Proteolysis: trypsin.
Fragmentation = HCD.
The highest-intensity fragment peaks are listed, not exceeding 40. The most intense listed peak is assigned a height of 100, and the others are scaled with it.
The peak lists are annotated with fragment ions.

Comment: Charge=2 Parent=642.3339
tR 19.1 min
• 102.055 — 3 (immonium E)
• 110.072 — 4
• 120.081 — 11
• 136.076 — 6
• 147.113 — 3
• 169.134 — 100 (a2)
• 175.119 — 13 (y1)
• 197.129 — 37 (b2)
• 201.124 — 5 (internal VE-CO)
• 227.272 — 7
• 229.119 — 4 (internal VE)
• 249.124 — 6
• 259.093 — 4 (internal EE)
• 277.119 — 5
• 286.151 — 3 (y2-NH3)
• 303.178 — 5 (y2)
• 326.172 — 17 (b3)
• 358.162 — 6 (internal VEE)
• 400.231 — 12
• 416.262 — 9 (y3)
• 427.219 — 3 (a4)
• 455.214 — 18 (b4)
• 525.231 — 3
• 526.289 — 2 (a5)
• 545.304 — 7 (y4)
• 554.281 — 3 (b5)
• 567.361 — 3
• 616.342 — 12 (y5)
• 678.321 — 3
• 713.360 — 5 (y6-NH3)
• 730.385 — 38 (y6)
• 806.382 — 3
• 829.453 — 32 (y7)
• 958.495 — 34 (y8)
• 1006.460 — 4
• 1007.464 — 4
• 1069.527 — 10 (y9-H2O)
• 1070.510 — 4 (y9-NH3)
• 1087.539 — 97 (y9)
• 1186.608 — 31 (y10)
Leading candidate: PVEEVNAEIQR
Estimated confidence: 0.99
PTMs: none | Chemical formula: C54H90N16O20 | Calculated mass: 1282.6517 Da | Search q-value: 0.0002 | Neutral mass: 1282.653 Da | Order not fixed by the main ion series: none